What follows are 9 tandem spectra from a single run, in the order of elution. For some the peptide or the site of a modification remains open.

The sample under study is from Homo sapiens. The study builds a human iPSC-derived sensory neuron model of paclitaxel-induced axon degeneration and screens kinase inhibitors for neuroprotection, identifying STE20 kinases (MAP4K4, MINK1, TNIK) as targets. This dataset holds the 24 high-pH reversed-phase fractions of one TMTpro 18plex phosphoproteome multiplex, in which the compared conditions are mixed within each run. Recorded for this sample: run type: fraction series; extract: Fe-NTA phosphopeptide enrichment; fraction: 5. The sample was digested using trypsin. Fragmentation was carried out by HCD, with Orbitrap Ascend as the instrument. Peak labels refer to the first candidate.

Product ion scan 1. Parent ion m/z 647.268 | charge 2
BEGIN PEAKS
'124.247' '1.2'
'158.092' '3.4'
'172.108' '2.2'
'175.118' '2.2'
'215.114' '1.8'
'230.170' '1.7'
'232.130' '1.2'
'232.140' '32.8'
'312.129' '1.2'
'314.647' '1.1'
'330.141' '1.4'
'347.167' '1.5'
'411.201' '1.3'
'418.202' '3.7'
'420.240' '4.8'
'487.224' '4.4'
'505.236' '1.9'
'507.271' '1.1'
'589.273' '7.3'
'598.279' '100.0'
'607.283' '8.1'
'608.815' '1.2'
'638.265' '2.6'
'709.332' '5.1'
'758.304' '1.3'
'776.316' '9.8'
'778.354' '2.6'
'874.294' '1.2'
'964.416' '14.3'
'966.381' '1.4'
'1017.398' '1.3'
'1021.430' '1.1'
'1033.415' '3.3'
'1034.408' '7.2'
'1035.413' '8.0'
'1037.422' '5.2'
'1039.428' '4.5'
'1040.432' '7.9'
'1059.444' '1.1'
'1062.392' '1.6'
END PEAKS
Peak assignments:
175.118 y(1)+ +R
232.140 y(2)+ +G
347.167 y(3)+ +D
418.202 y(4)+ +A
874.294 y(8)+
420.240 b(1)+ +[TMTpro]-D
507.271 b(2)+ +S
709.332 b(4)+ +SD
1062.392 b(7)+ +S[Phospho]AD
158.092 y(1)-NH3+
215.114 y(2)-NH3+
330.141 y(3)-NH3+
487.224 y(5)-H3PO4+
776.316 y(8)-H3PO4+
778.354 b(5)-H3PO4+
964.416 b(7)-H3PO4+
1021.430 b(8)-H3PO4+
598.279 prec-H3PO4++
638.265 prec-H2O++
Candidate: [TMTpro]-DSSDS[Phospho]ADGR
Reliability: very likely
Other contenders: [TMTpro]-DSS[Phospho]DSADGR - long shot
Positional isomers that this scan does not fully resolve.
Monoisotopic mass: 1292.5206 Da | Intensity explained: 74% | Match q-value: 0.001 | Precursor neutral mass: 1292.521 Da | Order taken from the database: S3-D4

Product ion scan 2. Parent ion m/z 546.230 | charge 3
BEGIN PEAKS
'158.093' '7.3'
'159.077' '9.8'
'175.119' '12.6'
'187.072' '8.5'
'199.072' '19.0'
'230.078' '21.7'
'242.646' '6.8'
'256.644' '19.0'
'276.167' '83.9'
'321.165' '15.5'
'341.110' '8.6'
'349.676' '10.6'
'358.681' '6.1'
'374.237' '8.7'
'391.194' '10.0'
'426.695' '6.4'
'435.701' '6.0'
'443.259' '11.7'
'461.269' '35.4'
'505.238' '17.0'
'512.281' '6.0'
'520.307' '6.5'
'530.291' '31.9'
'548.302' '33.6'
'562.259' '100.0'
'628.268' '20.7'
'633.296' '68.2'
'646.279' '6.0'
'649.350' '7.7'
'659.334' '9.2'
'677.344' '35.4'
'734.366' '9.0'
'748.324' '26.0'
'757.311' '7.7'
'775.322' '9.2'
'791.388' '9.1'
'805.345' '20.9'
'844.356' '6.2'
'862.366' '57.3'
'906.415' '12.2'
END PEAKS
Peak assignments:
175.119 y(1)+ +R
276.167 y(2)+ +T
391.194 y(3)+ +D
505.238 y(4)+ +N
562.259 y(5)+ +G
633.296 y(6)+ +A
748.324 y(7)+ +D
805.345 y(8)+ +G
862.366 y(9)+ +G
646.279 b(3)+ +[TMTpro]-S[Phospho]SS
775.322 b(4)+ +E
158.093 y(1)-NH3+
844.356 y(9)-H2O+
461.269 b(2)-H3PO4+
548.302 b(3)-H3PO4+
628.268 b(3)-H2O+
677.344 b(4)-H3PO4+
757.311 b(4)-H2O+
734.366 b(5)-H3PO4+
791.388 b(6)-H3PO4+
906.415 b(7)-H3PO4+
159.077 int(EG-CO)
187.072 int(EG)
230.078 int(ND)
Candidate: [TMTpro]-S[Phospho]SSEGGDAGNDTR
Reliability: very likely
Other contenders: [TMTpro]-SS[Phospho]SEGGDAGNDTR - long shot
Positional isomers that this scan does not fully resolve.
Monoisotopic mass: 1635.6698 Da | Intensity explained: 78% | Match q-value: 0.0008 | Precursor neutral mass: 1635.668 Da | Order taken from the database: S1-S3

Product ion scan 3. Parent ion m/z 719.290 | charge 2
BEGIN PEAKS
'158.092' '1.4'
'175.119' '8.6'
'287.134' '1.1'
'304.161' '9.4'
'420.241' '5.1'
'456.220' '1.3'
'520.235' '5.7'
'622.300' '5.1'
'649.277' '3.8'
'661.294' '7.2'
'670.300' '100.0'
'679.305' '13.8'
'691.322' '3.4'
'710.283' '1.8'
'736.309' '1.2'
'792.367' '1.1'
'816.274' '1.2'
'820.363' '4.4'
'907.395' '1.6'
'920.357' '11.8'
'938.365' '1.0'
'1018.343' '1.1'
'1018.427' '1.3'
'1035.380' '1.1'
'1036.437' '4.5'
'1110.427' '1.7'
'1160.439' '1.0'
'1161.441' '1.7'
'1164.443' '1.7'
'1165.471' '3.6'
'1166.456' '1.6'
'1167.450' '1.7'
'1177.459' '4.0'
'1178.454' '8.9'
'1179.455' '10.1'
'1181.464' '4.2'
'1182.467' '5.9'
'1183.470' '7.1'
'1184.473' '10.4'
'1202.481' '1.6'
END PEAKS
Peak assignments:
175.119 y(1)+ +R
304.161 y(2)+ +E
520.235 y(4)+ +SE
649.277 y(5)+ +E
816.274 y(6)+ +S[Phospho]
1018.343 y(8)+ +SD
420.241 b(1)+ +[TMTpro]-D
622.300 b(3)+ +SD
158.092 y(1)-NH3+
287.134 y(2)-NH3+
920.357 y(8)-H3PO4+
691.322 b(4)-H3PO4+
820.363 b(5)-H3PO4+
907.395 b(6)-H3PO4+
1036.437 b(7)-H3PO4+
1165.471 b(8)-H3PO4+
670.300 prec-H3PO4++
710.283 prec-H2O++
Candidate: [TMTpro]-DSDS[Phospho]ESEER
Reliability: very likely
Monoisotopic mass: 1436.5629 Da | Intensity explained: 66% | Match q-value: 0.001 | Precursor neutral mass: 1436.565 Da | Order taken from the database: S2-D3, S6-E7

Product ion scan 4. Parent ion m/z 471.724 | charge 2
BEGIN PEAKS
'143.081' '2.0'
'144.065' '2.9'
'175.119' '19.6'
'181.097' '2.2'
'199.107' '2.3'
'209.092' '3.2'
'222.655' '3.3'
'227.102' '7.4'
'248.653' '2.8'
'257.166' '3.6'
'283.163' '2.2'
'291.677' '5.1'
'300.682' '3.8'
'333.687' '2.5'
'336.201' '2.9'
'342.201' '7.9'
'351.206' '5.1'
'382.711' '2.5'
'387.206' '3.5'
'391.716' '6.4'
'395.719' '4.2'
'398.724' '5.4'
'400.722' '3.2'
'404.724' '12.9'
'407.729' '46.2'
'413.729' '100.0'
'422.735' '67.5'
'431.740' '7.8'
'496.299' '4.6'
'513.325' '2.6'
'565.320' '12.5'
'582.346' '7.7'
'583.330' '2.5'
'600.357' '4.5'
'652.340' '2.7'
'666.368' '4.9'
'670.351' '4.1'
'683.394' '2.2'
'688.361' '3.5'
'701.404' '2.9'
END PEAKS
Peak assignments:
175.119 y(1)+ +R
144.065 b(1)+ +[Acetyl]-T
513.325 y(4)-H3PO4+
257.166 y(4)-H3PO4++
600.357 y(5)-H3PO4+
300.682 y(5)-H3PO4++
701.404 y(6)-H3PO4+
351.206 y(6)-H3PO4++
227.102 b(2)-H2O+
670.351 b(6)-H3PO4+
422.735 prec-H3PO4++
Candidate: [Acetyl]-TTSS[Phospho]IRR
Reliability: very likely
Monoisotopic mass: 941.4332 Da | Intensity explained: 32% | Precursor neutral mass: 941.433 Da | Order taken from the database: T2-R6

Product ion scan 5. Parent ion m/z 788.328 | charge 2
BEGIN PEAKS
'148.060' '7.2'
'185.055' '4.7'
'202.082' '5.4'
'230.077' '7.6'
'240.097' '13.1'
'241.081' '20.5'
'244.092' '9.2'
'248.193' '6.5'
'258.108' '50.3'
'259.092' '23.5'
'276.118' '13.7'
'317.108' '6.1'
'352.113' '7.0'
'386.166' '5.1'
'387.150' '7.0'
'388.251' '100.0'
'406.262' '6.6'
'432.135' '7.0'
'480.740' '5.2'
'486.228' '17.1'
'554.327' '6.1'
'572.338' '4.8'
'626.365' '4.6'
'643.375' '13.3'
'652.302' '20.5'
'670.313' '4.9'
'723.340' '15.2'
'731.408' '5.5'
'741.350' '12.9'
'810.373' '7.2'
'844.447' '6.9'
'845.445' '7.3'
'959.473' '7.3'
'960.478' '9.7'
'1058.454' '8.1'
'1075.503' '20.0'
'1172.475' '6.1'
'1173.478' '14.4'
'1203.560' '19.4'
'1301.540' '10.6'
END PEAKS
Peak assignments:
148.060 y(1)+ +E
276.118 y(2)+ +Q
486.228 b(1)+ +[TMTpro]-T[Phospho]
670.313 b(3)+ +PS
741.350 b(4)+ +A
1172.475 b(8)+
258.108 y(2)-H2O+
259.092 y(2)-NH3+
386.166 y(3)-H2O+
387.150 y(3)-NH3+
572.338 b(3)-H3PO4+
652.302 b(3)-H2O+
643.375 b(4)-H3PO4+
723.340 b(4)-H2O+
810.373 b(5)-H2O+
844.447 b(6)-H3PO4+
959.473 b(7)-H3PO4+
202.082 int(SN)
230.077 int(ND)
244.092 int(DQ)
317.108 int(SND)
432.135 int(SNDD)
845.445 b(6)-H3PO4+ M+1
Candidate: [TMTpro]-T[Phospho]PSASNDDQQE
Reliability: near certain
Monoisotopic mass: 1574.6422 Da | Intensity explained: 50% | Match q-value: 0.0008 | Precursor neutral mass: 1574.641 Da | Order taken from the database: P2-S3, S5-D8

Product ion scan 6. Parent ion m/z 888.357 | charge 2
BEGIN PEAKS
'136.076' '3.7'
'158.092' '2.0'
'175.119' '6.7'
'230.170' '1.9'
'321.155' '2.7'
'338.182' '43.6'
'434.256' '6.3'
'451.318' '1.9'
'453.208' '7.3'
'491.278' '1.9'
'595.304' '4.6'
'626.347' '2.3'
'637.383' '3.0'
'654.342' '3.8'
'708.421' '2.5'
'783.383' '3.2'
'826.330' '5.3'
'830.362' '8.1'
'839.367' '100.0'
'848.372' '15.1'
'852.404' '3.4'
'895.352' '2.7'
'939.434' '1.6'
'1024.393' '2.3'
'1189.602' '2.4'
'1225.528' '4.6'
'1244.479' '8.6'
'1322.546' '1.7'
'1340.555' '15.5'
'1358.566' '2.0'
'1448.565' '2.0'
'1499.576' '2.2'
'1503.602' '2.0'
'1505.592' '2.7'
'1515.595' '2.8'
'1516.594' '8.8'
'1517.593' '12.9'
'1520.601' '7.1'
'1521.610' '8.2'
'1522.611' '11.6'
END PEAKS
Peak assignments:
175.119 y(1)+ +R
338.182 y(2)+ +Y
453.208 y(3)+ +D
826.330 y(7)+
434.256 b(1)+ +[TMTpro]-E
491.278 b(2)+ +G
654.342 b(3)+ +Y
783.383 b(4)+ +E
158.092 y(1)-NH3+
321.155 y(2)-NH3+
895.352 y(8)-H3PO4+
1024.393 y(9)-H3PO4+
1244.479 y(11)-H3PO4+
852.404 b(5)-H3PO4+
939.434 b(6)-H3PO4+
1225.528 b(9)-H3PO4+
1340.555 b(10)-H3PO4+
626.347 a(3)+
839.367 prec-H3PO4++
136.076 imm Y
Candidate: [TMTpro]-EGYES[Phospho]SGNDDYR
Reliability: near certain
Monoisotopic mass: 1774.7008 Da | Intensity explained: 69% | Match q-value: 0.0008 | Precursor neutral mass: 1774.699 Da | Order taken from the database: S6-D9

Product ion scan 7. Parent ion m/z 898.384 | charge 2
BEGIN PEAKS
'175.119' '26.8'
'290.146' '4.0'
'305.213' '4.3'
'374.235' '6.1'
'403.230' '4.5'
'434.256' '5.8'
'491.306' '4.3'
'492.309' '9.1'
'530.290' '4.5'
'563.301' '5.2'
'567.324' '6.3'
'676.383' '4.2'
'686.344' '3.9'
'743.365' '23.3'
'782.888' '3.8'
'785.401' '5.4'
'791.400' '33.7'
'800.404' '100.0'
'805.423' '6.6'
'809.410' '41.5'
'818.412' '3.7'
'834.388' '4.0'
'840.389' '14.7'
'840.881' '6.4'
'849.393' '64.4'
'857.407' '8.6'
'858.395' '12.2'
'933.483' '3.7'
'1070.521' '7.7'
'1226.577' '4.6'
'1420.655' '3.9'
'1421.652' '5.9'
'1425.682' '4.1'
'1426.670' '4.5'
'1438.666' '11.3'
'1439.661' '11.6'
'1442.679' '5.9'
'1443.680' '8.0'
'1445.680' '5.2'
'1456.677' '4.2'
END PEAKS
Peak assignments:
175.119 y(1)+ +R
290.146 y(2)+ +D
403.230 y(3)+ +L
686.344 y(6)+ +GPE
743.365 y(7)+ +G
857.407 y(8)+ +N
1070.521 y(10)+ +NV
840.389 y(8)-NH3+
1226.577 y(12)-H3PO4+
849.393 prec-H3PO4++
305.213 whole tag
Candidate: [TMTpro]-S[Phospho]SS[Phospho]NVNGGPELDR
Reliability: likely
Other contenders: [TMTpro]-S[Phospho]S[Phospho]SNVNGGPELDR - long shot
Positional isomers that this scan does not fully resolve.
Precursor neutral mass: 1794.753 Da

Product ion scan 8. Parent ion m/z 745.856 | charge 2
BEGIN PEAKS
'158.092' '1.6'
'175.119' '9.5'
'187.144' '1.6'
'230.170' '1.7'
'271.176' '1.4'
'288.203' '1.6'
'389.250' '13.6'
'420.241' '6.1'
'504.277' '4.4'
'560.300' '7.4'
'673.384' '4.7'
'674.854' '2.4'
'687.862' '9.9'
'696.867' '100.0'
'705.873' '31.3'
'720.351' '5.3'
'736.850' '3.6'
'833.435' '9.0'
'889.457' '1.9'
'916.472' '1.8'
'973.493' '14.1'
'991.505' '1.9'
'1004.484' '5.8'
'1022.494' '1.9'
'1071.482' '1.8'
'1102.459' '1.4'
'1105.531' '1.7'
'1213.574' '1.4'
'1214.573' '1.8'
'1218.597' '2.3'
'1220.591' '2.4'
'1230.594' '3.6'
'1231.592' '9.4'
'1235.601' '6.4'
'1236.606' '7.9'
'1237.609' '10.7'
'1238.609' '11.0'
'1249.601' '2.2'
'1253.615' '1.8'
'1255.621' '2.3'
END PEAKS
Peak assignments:
175.119 y(1)+ +R
288.203 y(2)+ +I
389.250 y(3)+ +T
504.277 y(4)+ +D
720.351 y(6)+ +SE
833.435 y(7)+ +I
420.241 b(1)+ +[TMTpro]-D
1102.459 b(7)+
158.092 y(1)-NH3+
271.176 y(2)-NH3+
916.472 y(8)-H3PO4+
973.493 y(9)-H3PO4+
560.300 b(3)-H3PO4+
673.384 b(4)-H3PO4+
889.457 b(6)-H3PO4+
1004.484 b(7)-H3PO4+
1105.531 b(8)-H3PO4+
696.867 prec-H3PO4++
736.850 prec-H2O++
Candidate: [TMTpro]-DGT[Phospho]ISEDTIR
Reliability: near certain
Monoisotopic mass: 1489.6986 Da | Intensity explained: 63% | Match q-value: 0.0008 | Precursor neutral mass: 1489.697 Da | Order taken from the database: G2-T3, S5-E6

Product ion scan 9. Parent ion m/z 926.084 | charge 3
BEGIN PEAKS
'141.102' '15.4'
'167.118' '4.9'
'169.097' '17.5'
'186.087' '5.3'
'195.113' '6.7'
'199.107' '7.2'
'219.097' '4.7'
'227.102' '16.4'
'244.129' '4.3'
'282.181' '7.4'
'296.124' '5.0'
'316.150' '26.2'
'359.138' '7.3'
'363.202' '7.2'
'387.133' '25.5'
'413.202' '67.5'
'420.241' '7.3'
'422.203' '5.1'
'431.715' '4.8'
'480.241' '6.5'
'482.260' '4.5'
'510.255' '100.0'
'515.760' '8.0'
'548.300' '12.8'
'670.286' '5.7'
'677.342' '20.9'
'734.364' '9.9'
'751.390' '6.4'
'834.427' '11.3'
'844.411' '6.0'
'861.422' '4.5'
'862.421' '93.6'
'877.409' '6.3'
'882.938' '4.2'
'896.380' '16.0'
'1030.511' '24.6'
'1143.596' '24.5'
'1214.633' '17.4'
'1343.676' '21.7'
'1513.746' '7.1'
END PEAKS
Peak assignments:
219.097 y(2)+ +AE
316.150 y(3)+ +P
413.202 y(4)+ +P
510.255 y(5)+ +P
670.286 y(6)+ +C[Carbamidomethyl]
896.380 y(8)+ +PE
420.241 b(1)+ +[TMTpro]-D
548.300 b(3)+ +GA
677.342 b(4)+ +E
734.364 b(5)+ +G
862.421 b(6)+ +Q
1030.511 b(8)+ +PA
1143.596 b(9)+ +L
1214.633 b(10)+ +A
1343.676 b(11)+ +E
844.411 b(6)-H2O+
1513.746 b(13)-H3PO4+
834.427 a(6)+
141.102 int(PA-CO)
167.118 int(PP-CO)
169.097 int(PA)
186.087 int(GQ)
195.113 int(PP)
199.107 int(PT)
227.102 int(PE)
282.181 int(PAL)
363.202 int(PPPA)
387.133 int(PEC[Carbamidomethyl])
482.260 int(PALAE)
Candidate: [TMTpro]-DGAEGQPALAETS[Phospho]PTAPEC[Carbamidomethyl]PPPAE
Reliability: very likely
Other contenders: [TMTpro]-DGAEGQPALAETSPT[Phospho]APEC[Carbamidomethyl]PPPAE - long shot; [TMTpro]-DGAEGQPALAET[Phospho]SPTAPEC[Carbamidomethyl]PPPAE - long shot
Positional isomers that this scan does not fully resolve.
Monoisotopic mass: 2775.2271 Da | Intensity explained: 91% | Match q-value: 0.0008 | Precursor neutral mass: 2775.230 Da | Order taken from the database: G2-A3, P7-A8, T12-A16, P17-E18, A23-E24